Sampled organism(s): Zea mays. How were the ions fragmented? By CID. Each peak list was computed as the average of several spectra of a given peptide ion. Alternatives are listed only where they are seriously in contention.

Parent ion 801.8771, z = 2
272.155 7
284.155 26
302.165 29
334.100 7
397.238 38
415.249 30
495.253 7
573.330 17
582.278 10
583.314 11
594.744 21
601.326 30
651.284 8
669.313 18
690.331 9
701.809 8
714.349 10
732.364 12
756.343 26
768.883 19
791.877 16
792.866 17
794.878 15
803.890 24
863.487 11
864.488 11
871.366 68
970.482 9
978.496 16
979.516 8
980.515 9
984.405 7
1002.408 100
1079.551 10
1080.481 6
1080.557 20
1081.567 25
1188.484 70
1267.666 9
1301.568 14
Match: SLTLWMDSSSGSGFK (prob. 0.99)
Theoretical neutral mass: 1601.7396 Da | Backbone bonds with an ion: 9 of 14 | Stretches of unproven order: S1-L2, G11-K15
Identified fragments:
272.155 7 none
284.155 26 b3-H2O
302.165 29 b3
334.100 7 internal MDS
397.238 38 b4-H2O
415.249 30 b4
495.253 7 y5
573.330 17 a5
582.278 10 y6
583.314 11 b5-H2O
594.744 21 y11^2+
601.326 30 b5
651.284 8 y12^2+
669.313 18 y7
690.331 9 none
701.809 8 y13^2+
714.349 10 b6-H2O
732.364 12 b6
756.343 26 y8
768.883 19 none
791.877 16 none
792.866 17 parent-H2O^2+
794.878 15 none
803.890 24 none
863.487 11 none
864.488 11 none
871.366 68 y9
970.482 9 none
978.496 16 none
979.516 8 none
980.515 9 none
984.405 7 y10-H2O
1002.408 100 y10
1079.551 10 none
1080.481 6 none
1080.557 20 none
1081.567 25 none
1188.484 70 y11
1267.666 9 none
1301.568 14 y12